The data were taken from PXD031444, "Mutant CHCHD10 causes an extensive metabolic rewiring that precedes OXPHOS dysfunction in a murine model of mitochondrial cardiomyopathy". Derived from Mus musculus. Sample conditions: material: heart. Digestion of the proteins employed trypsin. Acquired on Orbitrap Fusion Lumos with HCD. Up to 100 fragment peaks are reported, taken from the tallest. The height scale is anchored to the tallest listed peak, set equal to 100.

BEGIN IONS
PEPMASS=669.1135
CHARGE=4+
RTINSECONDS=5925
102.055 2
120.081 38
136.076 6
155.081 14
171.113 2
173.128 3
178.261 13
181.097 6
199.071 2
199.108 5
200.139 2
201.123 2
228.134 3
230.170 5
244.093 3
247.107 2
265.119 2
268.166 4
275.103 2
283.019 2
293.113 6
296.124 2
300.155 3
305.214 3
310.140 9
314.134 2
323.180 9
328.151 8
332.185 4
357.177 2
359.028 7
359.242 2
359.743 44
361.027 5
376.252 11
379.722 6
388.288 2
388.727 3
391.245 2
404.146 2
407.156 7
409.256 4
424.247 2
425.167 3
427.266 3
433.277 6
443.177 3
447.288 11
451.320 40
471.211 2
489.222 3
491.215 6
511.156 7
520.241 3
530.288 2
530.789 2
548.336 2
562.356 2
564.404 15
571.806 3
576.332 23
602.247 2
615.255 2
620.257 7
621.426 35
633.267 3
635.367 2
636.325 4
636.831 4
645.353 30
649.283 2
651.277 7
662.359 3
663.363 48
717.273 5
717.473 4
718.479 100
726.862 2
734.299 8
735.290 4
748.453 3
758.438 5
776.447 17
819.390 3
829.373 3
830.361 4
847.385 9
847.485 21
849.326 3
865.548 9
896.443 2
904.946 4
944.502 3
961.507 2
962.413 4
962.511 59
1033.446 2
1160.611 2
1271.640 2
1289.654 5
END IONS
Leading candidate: (+304.21)-AAESLADPTEYENLFPGLK(+304.21) (confidence 99%)
PTMs: a TMTpro tag on the N-terminus and a TMTpro tag on K19
Molecular formula: C109[13C]14H191N23[15N]4O38
Calculated monoisotopic mass: 2672.4194 Da
Source protein: Coatomer subunit beta' (Copb2, O55029)
Organism: Mus musculus
Order not shown by the fragments: P8-T9, Y11-L14
Ions assigned:
y4	718.479
b7	962.511
b4	663.363
y4^2	359.743
y1	451.320
imm. F	120.081
y3	621.426
b4-H2O	645.353
b3	576.332
b6	847.485
b5	776.447
y2	564.404
internal PG	155.081
b2	447.288
b1	376.252
y5	865.548
internal PTE-H2O	310.140
internal PTE	328.151
internal PTEYEN	734.299
internal YEN	407.156
internal PTEYE	620.257
internal PT-H2O	181.097
internal PTEY	491.215
internal EY	293.113
y5^2	433.277
imm. Y	136.076
internal PT	199.108
b5-H2O	758.438
b10	1289.654
internal PGL	268.166
b7-H2O	944.502
internal LAD	300.155
internal YENL	520.241
internal DPTE	443.177
internal EN	244.093
a5	748.453
internal SL-CO	173.128
internal NL	228.134
whole tag	305.214
internal DPT	314.134
internal SL	201.123
b9	1160.611
internal DPT-H2O	296.124
a3	548.336
a4	635.367
b10-H2O	1271.640
internal EY-CO	265.119
imm. E	102.055
internal GL	171.113
internal ENL	357.177
internal EY-H2O	275.103
internal NL-CO	200.139